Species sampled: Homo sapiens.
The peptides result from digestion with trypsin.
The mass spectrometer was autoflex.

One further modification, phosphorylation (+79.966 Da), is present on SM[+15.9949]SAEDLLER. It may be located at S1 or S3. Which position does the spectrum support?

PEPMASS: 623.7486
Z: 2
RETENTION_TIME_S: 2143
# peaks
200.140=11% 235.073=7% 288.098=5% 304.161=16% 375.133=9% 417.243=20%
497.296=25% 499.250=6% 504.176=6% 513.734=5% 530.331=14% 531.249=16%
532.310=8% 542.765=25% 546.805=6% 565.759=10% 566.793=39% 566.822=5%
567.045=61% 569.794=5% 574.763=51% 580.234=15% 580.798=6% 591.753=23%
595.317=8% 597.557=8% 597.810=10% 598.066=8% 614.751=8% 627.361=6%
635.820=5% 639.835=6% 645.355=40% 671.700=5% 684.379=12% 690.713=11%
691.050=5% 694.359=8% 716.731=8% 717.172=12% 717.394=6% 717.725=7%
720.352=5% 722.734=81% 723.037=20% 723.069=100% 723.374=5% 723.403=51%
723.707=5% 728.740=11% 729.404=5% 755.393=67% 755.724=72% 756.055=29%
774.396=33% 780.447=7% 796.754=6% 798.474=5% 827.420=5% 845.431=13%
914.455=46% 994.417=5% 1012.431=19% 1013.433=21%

The answer is S3, corresponding to SM[+15.9949]S[+79.9663]AEDLLER. A modification at S3 accounts for b2 at 235.073, y9²⁺ at 580.234 and y8 at 1012.431, whereas one at S1 does not.

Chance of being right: 0.99
Annotation:
  235.073 b2
  304.161 y2
  375.133 b4-H3PO4
  417.243 y3
  504.176 b5-H3PO4
  530.331 y4
  531.249 y9-H3PO4²⁺
  574.763 p-H3PO4²⁺
  580.234 y9²⁺
  591.753 p-CH4SO²⁺
  614.751 p-H2O²⁺
  645.355 y5
  717.172 b6
  774.396 y6
  827.420 y7-H2O
  845.431 y7
  914.455 y8-H3PO4
  994.417 y8-H2O
  1012.431 y8
  1013.433 y8 M+1